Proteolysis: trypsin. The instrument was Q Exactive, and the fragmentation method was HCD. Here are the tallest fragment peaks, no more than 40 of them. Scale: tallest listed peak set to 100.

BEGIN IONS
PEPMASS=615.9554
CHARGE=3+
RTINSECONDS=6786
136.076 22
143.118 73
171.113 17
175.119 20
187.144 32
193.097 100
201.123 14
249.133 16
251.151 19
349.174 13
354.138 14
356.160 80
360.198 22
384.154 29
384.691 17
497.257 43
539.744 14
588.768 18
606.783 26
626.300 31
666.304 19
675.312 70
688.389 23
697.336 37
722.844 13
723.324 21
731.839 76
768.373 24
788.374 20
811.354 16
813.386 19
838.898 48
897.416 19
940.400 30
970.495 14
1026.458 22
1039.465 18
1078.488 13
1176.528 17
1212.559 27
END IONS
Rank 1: [+57.0215]-YYLHSVEEAAEHNAR (good)
Modifications: carbamidomethylation on the N-terminus | Precursor mass error: +0.1 ppm | Intensity explained: 55% | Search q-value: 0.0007 | Measured neutral mass: 1844.844 Da | Stretches of unproven order: L3-H4, S5-V6, N13-A14
Interpreted peaks: immonium Y = 136.076 | y1 = 175.119 | a1 = 193.097 | y4²⁺ = 249.133 | internal-LH = 251.151 | y6²⁺ = 349.174 | a2 = 356.160 | y3 = 360.198 | b2 = 384.154 | y7²⁺ = 384.691 | y4 = 497.257 | b8²⁺ = 539.744 | y11²⁺ = 606.783 | y5 = 626.300 | b11-H2O²⁺ = 666.304 | y6 = 697.336 | y13-H2O²⁺ = 722.844 | y7 = 768.373 | y14²⁺ = 813.386 | y8 = 897.416 | y9 = 1026.458 | b8 = 1078.488 | y11 = 1212.559